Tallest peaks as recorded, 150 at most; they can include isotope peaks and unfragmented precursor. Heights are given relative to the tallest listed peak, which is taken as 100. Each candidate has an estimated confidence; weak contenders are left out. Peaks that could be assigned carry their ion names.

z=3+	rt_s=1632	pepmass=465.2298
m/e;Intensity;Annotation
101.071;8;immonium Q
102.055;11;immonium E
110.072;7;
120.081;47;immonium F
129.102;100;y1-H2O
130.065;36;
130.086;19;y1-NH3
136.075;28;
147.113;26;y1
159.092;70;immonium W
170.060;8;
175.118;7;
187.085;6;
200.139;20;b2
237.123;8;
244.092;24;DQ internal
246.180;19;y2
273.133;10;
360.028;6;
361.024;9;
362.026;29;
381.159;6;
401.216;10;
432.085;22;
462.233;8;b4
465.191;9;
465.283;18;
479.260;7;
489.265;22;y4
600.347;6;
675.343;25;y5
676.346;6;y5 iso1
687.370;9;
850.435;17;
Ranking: {"AKFDQEWNEVK": 0.99}
Formula: C63H92N16O20 | Theoretical neutral mass: 1392.6674 Da | Explained intensity: 61% | Bonds covered: 6 of 10 | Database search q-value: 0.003 | Protein match: Tricalbin-1 (TCB1, Q12466) | Neutral mass: 1392.668 Da

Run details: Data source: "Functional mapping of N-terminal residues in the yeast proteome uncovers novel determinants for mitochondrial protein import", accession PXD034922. Sample source (organism): Saccharomyces cerevisiae. The sample: strain: BY4741; material: cells; genotype: ARD1-protein A tagged; treatment: bait Ard1p (NatA); extract: IgG affinity purification of translating ribosomes (sel-TRAP). Protease for the digest: trypsin. The mass spectrometer used was Q Exactive, with HCD as the fragmentation method.